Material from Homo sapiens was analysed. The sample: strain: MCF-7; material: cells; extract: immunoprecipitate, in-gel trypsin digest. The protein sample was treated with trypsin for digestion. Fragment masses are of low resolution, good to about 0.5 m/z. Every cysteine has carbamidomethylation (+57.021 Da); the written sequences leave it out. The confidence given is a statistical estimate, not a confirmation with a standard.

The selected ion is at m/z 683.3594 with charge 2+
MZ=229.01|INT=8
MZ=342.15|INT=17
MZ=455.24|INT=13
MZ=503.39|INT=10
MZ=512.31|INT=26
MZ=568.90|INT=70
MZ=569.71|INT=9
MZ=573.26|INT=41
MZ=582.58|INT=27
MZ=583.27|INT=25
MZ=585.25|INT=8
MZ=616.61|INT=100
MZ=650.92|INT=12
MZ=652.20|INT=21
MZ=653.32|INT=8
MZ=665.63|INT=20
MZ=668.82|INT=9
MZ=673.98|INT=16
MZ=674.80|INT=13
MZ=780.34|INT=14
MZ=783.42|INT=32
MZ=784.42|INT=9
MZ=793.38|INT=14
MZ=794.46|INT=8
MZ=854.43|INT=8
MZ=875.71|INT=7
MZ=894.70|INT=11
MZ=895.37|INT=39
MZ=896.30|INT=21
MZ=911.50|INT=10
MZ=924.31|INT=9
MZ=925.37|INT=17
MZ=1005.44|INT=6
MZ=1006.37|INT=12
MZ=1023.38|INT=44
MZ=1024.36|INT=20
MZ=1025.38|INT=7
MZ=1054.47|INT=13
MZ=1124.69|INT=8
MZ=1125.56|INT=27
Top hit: (+26)-SQGGVQPIPSQGGK 0.40
Annotated peaks: 573.26 y6, 783.42 y8, 911.50 y9, 1124.69 y12, 455.24 b5, 583.27 b6, 793.38 b8, 784.42 y8 iso1, 794.46 b8 iso1